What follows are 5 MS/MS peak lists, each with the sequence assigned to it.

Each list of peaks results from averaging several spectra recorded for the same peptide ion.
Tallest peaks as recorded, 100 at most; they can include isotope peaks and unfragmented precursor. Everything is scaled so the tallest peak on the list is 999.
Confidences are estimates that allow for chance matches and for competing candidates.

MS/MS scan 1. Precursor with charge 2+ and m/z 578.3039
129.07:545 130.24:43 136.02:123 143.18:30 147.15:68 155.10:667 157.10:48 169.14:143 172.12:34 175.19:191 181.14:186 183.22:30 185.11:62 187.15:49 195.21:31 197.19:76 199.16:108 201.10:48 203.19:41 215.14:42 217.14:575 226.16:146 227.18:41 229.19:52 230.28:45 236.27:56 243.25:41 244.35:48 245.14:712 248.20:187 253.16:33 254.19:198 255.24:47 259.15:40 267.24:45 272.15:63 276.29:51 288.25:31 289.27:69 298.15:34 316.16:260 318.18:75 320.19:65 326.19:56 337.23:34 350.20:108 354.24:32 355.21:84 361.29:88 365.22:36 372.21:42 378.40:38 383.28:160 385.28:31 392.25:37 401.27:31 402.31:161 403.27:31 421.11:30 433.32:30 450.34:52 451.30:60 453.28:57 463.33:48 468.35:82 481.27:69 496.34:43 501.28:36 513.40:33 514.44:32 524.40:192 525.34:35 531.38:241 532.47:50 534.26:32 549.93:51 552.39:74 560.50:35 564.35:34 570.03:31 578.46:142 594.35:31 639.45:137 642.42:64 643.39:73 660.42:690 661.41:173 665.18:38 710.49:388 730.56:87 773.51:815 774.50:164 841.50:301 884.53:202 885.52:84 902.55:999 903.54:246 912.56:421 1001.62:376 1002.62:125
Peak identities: y1 +R = 175.19, y2 +N = 289.27, y3 +I = 402.31, y4 +E = 531.38, y5 +E = 660.42, y6 +I = 773.51, y7 +E = 902.55, y8 +V = 1001.62, b2 +GP = 155.10, b3 +V = 254.19, b4 +E = 383.28, b5 +I = 496.34, y3-NH3 = 385.28, y4-H2O = 513.40, y5-H2O = 642.42, y5-NH3 = 643.39, y7-H2O = 884.53, b3-H2O = 236.27, b4-H2O = 365.22, a3 = 226.16, a4 = 355.21, a5 = 468.35, y3 M+1 = 403.27, y4 M+1 = 532.47, y5 M+1 = 661.41, y6 M+1 = 774.50, y7 M+1 = 903.54, y8 M+1 = 1002.62
Match: GPVEIEEINR [99%]

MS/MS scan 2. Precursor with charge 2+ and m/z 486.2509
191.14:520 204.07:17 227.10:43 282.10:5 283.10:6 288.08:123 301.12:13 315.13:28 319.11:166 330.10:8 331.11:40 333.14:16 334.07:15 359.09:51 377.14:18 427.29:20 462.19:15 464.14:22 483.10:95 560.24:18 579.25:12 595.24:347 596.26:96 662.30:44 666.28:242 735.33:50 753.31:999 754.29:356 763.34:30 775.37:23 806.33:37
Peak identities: y3 +GSR = 319.11, y5 +LY = 595.24, y6 +A = 666.28, y7 +S = 753.31, b4 = 377.14, y4-H2O = 464.14, y7-H2O = 735.33, y8-H2O = 806.33, b3-H2O = 288.08, b4-H2O = 359.09, a2 = 191.14, y5 M+1 = 596.26, y7 M+1 = 754.29
Match: FASALYGSR [99%]

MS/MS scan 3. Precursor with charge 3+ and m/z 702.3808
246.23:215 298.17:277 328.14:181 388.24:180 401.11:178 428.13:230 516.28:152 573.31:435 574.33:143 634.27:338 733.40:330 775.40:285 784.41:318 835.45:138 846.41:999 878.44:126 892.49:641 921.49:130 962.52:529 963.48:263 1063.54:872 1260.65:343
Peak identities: y2 +VK = 246.23, y5 +VDL = 573.31, y9 = 962.52, y10 +T = 1063.54, b7 = 775.40, b7^2+ = 388.24, b8 +A = 846.41, b18-H2O^2+ = 921.49, a3 = 298.17, y5 M+1 = 574.33, y9 M+1 = 963.48
Match: IVLDGYNAPVTAGNFVDLVK [90%]

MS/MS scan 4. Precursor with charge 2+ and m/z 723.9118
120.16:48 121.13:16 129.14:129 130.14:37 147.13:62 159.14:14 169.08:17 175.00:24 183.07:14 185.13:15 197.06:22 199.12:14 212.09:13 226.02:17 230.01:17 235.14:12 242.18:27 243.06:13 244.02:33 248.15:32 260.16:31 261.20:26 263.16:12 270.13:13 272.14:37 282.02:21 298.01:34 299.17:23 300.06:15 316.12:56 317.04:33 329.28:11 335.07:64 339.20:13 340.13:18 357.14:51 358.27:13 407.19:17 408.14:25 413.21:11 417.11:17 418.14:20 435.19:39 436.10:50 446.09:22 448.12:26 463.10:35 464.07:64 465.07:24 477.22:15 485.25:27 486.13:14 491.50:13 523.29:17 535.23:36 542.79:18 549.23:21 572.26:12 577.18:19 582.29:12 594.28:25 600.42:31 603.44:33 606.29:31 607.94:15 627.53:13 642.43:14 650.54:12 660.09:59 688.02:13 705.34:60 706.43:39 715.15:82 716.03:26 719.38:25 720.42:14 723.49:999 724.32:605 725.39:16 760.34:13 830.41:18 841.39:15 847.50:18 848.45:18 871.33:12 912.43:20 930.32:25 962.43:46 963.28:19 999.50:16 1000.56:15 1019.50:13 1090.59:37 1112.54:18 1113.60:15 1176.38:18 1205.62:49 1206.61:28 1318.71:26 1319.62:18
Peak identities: y1 +K = 147.13, y2 +T = 248.15, y3 +S = 335.07, y4 +L = 448.12, y5 +S = 535.23, y6 +A = 606.29, y7 +L = 719.38, y8 +Q = 847.50, y9 +D = 962.43, y10 +K = 1090.59, y11 +D = 1205.62, y11^2+ = 603.44, y12 +L = 1318.71, y12^2+ = 660.09, b2 +KL = 242.18, b3 +D = 357.14, b4 +K = 485.25, b7 +DQL = 841.39, b8 +A = 912.43, b9 +S = 999.50, b10 +L = 1112.54, y1-H2O = 129.14, y8-NH3 = 830.41, b3-H2O = 339.20, b3-NH3 = 340.13, b5-H2O = 582.29, a5 = 572.26, prec-H2O^2+ = 715.15, b3 M+1 = 358.27, y7 M+1 = 720.42, y9 M+1 = 963.28, b10 M+1 = 1113.60, y11 M+1 = 1206.61, y12 M+1 = 1319.62
Match: KLDKDQLASLSTK [99%]

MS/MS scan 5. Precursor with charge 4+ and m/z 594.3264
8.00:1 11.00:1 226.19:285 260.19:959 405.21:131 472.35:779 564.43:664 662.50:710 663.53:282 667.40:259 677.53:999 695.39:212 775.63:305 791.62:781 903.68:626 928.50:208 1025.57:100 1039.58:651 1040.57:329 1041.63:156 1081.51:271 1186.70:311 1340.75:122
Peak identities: y2 +IK = 260.19, y4 +PD = 472.35, y9 = 1039.58, y10 +F = 1186.70, y12 +GP = 1340.75, b2 +KP = 226.19, b5 +PQL = 564.43, b6 +L = 677.53, b8 +IL = 903.68, b18^3+ = 667.40, y9 M+1 = 1040.57
Match: KPPQLLILMGPFIDSDHPDIK [99%]

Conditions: The sample was obtained from Zea mays. Frag. method: HCD. Fragment m/z values are accurate only to about 0.5.